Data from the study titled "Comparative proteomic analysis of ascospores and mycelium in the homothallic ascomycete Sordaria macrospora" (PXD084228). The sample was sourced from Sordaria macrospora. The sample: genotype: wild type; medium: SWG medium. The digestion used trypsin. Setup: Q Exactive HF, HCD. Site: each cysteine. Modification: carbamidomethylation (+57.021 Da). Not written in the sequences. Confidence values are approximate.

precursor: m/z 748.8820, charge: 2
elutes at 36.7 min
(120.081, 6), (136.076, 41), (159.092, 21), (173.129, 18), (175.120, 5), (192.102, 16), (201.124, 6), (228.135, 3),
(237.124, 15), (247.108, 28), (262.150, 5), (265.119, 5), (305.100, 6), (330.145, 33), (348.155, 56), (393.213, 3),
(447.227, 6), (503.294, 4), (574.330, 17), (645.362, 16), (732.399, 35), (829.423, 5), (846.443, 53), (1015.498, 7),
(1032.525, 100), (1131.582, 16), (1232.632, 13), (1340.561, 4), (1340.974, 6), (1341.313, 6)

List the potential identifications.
{"YTTVWNSAALQSR": 0.99}

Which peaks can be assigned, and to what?
y9 at 1032.525, b3-H2O at 348.155, y8 at 846.443, imm Y at 136.076, y7 at 732.399, b2-H2O at 247.108, imm W at 159.092, internal TV-CO at 173.129, y5 at 574.330, y6 at 645.362, y10 at 1131.582, a2 at 237.124, y11 at 1232.632, y9-NH3 at 1015.498, internal TV at 201.124, b4-H2O at 447.227, b2 at 265.119, y2 at 262.150, y8-NH3 at 829.423, y1 at 175.120, y4 at 503.294

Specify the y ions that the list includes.
y1, y2, y4, y5, y6, y7, y8, y9, y10 and y11.

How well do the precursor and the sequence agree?
Expected m/z 748.8782; deviation +5.0 ppm.